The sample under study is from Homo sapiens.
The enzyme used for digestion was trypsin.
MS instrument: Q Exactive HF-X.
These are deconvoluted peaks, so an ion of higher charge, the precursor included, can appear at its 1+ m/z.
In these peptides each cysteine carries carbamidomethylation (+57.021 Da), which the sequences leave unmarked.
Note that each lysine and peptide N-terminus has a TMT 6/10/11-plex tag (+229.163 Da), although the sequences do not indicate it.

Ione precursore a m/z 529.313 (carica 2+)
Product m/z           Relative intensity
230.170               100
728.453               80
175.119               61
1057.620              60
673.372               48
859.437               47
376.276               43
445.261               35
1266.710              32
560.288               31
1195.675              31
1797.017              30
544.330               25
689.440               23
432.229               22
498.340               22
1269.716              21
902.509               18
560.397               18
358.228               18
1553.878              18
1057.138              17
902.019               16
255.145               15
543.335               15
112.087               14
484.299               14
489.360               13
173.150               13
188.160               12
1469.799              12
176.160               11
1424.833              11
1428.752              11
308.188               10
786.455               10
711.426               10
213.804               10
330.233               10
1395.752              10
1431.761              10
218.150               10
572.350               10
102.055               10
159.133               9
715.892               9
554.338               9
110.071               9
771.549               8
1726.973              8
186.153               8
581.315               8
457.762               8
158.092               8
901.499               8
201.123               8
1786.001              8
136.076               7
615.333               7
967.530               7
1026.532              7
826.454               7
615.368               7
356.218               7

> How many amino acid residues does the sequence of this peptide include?
It contains 7 residues.

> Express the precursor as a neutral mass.
Result 1056.611 Da; calc: (m/z − 1.00728) × 2.

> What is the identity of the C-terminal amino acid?
Arginine (R)

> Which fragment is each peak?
{"y1 +R": 175.119, "y4 +LIP": 498.340, "b2 +SQ": 445.261, "b3 +D": 560.288, "b4 +L": 673.372, "b5 +I": 786.455, "y1-NH3": 158.092, "y2-NH3": 255.145, "parent": 1057.620, "immonium R-NH3": 112.087, "intact tag": 230.170}

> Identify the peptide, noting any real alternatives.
{"SQDLIPR": 0.95}

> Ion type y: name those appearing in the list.
y1 and y4.

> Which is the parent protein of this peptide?
AP-5 complex subunit zeta-1 (AP5Z1, O43299), residues 712 to 718.

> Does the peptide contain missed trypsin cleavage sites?
None.

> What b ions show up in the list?
b2, b3, b4 and b5.